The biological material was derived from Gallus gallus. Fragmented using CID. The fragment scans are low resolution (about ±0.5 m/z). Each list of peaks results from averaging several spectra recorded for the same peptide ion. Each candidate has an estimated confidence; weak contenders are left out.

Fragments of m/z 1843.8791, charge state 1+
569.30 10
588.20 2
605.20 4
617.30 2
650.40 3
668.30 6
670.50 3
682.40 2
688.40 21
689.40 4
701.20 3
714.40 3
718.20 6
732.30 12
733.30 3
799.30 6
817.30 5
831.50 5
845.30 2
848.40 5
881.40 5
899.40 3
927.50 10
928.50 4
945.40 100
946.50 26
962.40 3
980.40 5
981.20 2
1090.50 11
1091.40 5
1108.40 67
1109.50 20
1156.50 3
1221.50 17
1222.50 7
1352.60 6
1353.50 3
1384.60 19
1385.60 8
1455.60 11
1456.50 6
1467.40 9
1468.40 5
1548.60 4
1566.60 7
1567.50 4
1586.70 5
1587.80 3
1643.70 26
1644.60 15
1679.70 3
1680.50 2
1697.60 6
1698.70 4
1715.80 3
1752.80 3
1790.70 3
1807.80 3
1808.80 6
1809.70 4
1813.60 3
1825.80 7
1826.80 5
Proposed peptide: SIGMAYIYPC(+57.02)PVDVMK 99%
Modified residues: carbamidomethylation on C10
Chemical formula: C83H130N18O23S3
Theoretical neutral mass: 1842.8718 Da
Cleavages seen: 7 of 15
Source protein: Vitellogenin-2 (VTG2, P02845)
Position in protein: 195-210
Species: Gallus gallus
Order not shown by the fragments: S1-I2, G3-M4, P9-C10, P11-K16
Peak annotations:
- y6, 688.40
- y8 +PC(+57.02), 945.40
- y9 +Y, 1108.40
- y10 +I, 1221.50
- y11 +Y, 1384.60
- y12 +A, 1455.60
- y14 +GM, 1643.70
- y8-H2O, 927.50
- y9-H2O, 1090.50
- b14-H2O, 1548.60
- b15-H2O, 1679.70
- precursor-H2O, 1825.80
- y6 M+1, 689.40
- y8-H2O M+1, 928.50
- y8 M+1, 946.50
- y9-H2O M+1, 1091.40
- y9 M+1, 1109.50
- y10 M+1, 1222.50
- y11 M+1, 1385.60
- y12 M+1, 1456.50
- y14 M+1, 1644.60
- b15-H2O M+1, 1680.50